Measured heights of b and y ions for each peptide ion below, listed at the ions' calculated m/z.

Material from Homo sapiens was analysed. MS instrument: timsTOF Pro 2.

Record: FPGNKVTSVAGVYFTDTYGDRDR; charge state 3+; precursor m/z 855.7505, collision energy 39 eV
[290.146,0.54][y(2)] [416.193,0.20][b(4)] [441.707,0.46][y(7)++] [544.288,0.48][b(5)] [549.744,0.20][y(9)++] [643.356,0.26][b(6)] [782.855,1.00][y(13)++] [818.374,0.32][y(14)++] [961.948,0.80][y(17)++] [1001.541,0.96][b(10)]
[1011.482,0.80][y(18)++] [1161.062,0.52][y(21)++] [1196.066,0.50][b(22)++]

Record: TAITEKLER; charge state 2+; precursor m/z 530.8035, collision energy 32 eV
[286.176,0.29][b(3)] [304.162,0.81][y(2)] [387.224,0.51][b(4)] [417.246,0.44][y(3)] [516.266,0.25][b(5)] [545.341,1.00][y(4)] [674.383,0.66][y(5)] [757.445,0.17][b(7)] [775.431,0.88][y(6)] [886.488,0.43][b(8)]
[888.515,0.32][y(7)] [959.552,0.20][y(8)]

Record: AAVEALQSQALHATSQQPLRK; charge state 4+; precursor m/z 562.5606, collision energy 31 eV
[416.298,0.75][y(3)] [513.351,0.76][y(4)] [583.325,0.99][y(10)++] [641.409,1.00][y(5)] [675.386,0.41][y(12)++] [782.931,0.46][y(14)++] [846.961,0.88][y(15)++] [856.500,0.53][y(7)] [939.021,0.68][y(17)++] [957.548,0.18][y(8)]
[1165.644,0.31][y(10)] [1278.728,0.56][y(11)]

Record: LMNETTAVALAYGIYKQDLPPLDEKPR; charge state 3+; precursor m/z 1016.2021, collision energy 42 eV
[359.175,0.42][b(3)] [476.267,0.70][y(8)++] [488.217,0.69][b(4)] [529.309,0.73][y(4)] [589.265,0.37][b(5)] [718.399,0.67][y(12)++] [761.350,0.44][b(7)] [854.473,0.15][y(7)] [931.455,0.64][b(9)] [951.526,0.14][y(8)]
[966.515,0.27][y(16)++] [1002.033,0.64][y(17)++] [1058.575,0.45][y(18)++] [1064.610,0.15][y(9)] [1094.094,0.21][y(19)++] [1143.628,0.40][y(20)++] [1179.147,0.34][y(21)++] [1179.637,0.67][y(10)] [1229.671,0.15][y(22)++] [1280.194,0.30][y(23)++]
[1344.716,0.48][y(24)++] [1401.737,1.00][y(25)++]

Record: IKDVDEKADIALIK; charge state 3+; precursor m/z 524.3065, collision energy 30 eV
[242.186,0.22][b(2)] [260.197,0.39][y(2)] [357.213,0.10][b(3)] [444.318,0.53][y(4)] [456.282,0.36][b(4)] [557.402,0.11][y(5)] [558.319,0.23][y(10)++] [571.309,0.22][b(5)] [599.819,0.41][b(11)++] [607.853,1.00][y(11)++]
[665.367,0.11][y(12)++] [672.429,0.46][y(6)] [700.351,0.10][b(6)] [729.414,0.14][y(13)++] [743.466,0.24][y(7)] [828.446,0.22][b(7)] [1000.604,0.27][y(9)] [1014.510,0.11][b(9)] [1115.631,0.22][y(10)] [1198.631,0.11][b(11)]

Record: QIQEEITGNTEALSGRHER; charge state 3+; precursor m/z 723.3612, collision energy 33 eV
[370.208,0.25][b(3)] [371.191,0.65][y(6)++] [441.220,0.55][y(3)] [463.252,0.66][y(8)++] [597.322,0.45][y(4)] [635.318,0.52][y(11)++] [663.829,0.12][y(12)++] [714.353,0.87][y(13)++] [741.378,0.12][b(6)] [770.895,0.27][y(14)++]
[835.416,0.63][y(15)++] [842.425,0.33][b(7)] [899.938,1.00][y(16)++] [925.496,0.13][y(8)] [932.961,0.87][b(17)++] [963.967,0.75][y(17)++] [1020.509,0.49][y(18)++]

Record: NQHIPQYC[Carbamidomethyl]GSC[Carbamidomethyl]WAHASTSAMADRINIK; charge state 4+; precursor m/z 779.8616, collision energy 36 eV
[380.168,1.00][b(3)] [493.252,0.35][b(4)] [590.305,0.14][b(5)] [643.425,0.20][y(5)] [689.361,0.27][y(13)++] [718.363,0.52][b(6)] [757.891,0.27][y(14)++] [758.452,0.06][y(6)] [829.489,0.07][y(7)] [960.530,0.37][y(8)]
[1009.980,0.13][y(18)++] [1038.491,0.29][y(19)++] [1118.506,0.06][y(20)++] [1185.511,0.08][b(10)] [1200.038,0.49][y(21)++] [1219.646,0.16][y(11)] [1264.067,0.20][y(22)++] [1306.678,0.16][y(12)] [1312.594,0.06][y(23)++]

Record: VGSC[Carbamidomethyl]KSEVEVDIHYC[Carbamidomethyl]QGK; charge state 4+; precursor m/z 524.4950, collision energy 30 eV
[396.677,0.79][y(6)++] [453.219,0.53][y(7)++] [492.223,0.11][y(4)] [510.732,0.54][y(8)++] [538.258,0.23][b(10)++] [560.266,0.27][y(9)++] [619.287,0.12][b(6)] [624.788,0.44][y(10)++] [655.287,0.73][y(5)] [748.329,0.11][b(7)]
[792.346,1.00][y(6)] [846.406,0.51][y(14)++] [905.430,0.14][y(7)] [1020.457,0.42][y(8)] [1119.525,0.11][y(9)]

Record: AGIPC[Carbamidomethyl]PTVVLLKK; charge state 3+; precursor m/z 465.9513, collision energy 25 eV
[388.292,0.39][y(3)] [449.310,0.71][y(8)++] [501.376,0.44][y(4)] [529.326,0.73][y(9)++] [577.852,0.13][y(10)++] [600.444,0.55][y(5)] [699.513,1.00][y(6)] [800.560,0.45][y(7)] [897.613,0.27][y(8)] [1057.644,0.71][y(9)]

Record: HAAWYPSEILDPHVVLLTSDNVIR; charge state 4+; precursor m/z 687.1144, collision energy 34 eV
[209.103,0.25][b(2)] [233.614,0.52][b(4)++] [387.271,0.18][y(3)] [466.220,0.17][b(4)] [501.314,1.00][y(4)] [565.332,0.50][y(10)++] [616.341,0.41][y(5)] [629.283,0.47][b(5)] [642.306,0.22][b(11)++] [683.396,0.31][y(12)++]
[703.373,0.68][y(6)] [731.922,0.08][y(13)++] [759.362,0.46][b(13)++] [804.421,0.17][y(7)] [845.978,0.47][y(15)++] [858.431,0.19][b(15)++] [902.520,0.30][y(16)++] [914.973,0.20][b(16)++] [917.505,0.30][y(8)] [942.410,0.15][b(8)]
[1010.557,0.20][y(18)++] [1030.589,0.24][y(9)] [1129.658,0.09][y(10)] [1180.089,0.42][b(21)++] [1228.726,0.16][y(11)] [1229.624,0.08][b(22)++] [1283.605,0.08][b(11)] [1462.838,0.50][y(13)]

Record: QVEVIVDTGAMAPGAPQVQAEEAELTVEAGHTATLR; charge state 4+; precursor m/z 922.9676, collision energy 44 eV
[357.177,0.33][b(3)] [389.251,0.20][y(3)] [413.730,0.86][y(8)++] [456.245,0.30][b(4)] [460.288,0.54][y(4)] [527.786,0.16][y(10)++] [561.336,0.13][y(5)] [569.329,1.00][b(5)] [578.309,0.20][y(11)++] [668.398,0.92][b(6)]
[698.394,0.46][y(6)] [755.416,0.42][y(7)] [783.425,0.29][b(7)] [826.453,0.41][y(8)] [884.472,0.67][b(8)] [899.453,0.71][y(17)++] [941.494,0.18][b(9)] [955.496,0.13][y(9)] [963.482,0.68][y(18)++] [1012.531,0.42][b(10)]
[1013.016,0.89][y(19)++] [1054.564,0.13][y(10)] [1077.045,0.17][y(20)++] [1125.572,0.51][y(21)++] [1155.612,0.28][y(11)] [1161.090,0.33][y(22)++] [1189.601,0.29][y(23)++] [1214.609,0.34][b(12)] [1238.127,0.78][y(24)++] [1268.696,0.68][y(12)]
[1339.166,0.72][y(26)++] [1397.738,0.32][y(13)]

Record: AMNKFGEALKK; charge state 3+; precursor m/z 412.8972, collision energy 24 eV
[388.292,0.97][y(3)] [459.329,1.00][y(4)] [460.782,0.73][y(8)++] [517.803,0.73][y(9)++] [583.324,0.96][y(10)++] [645.393,0.77][y(6)] [778.355,0.13][b(7)] [792.461,0.86][y(7)] [920.556,0.57][y(8)] [1034.599,0.13][y(9)]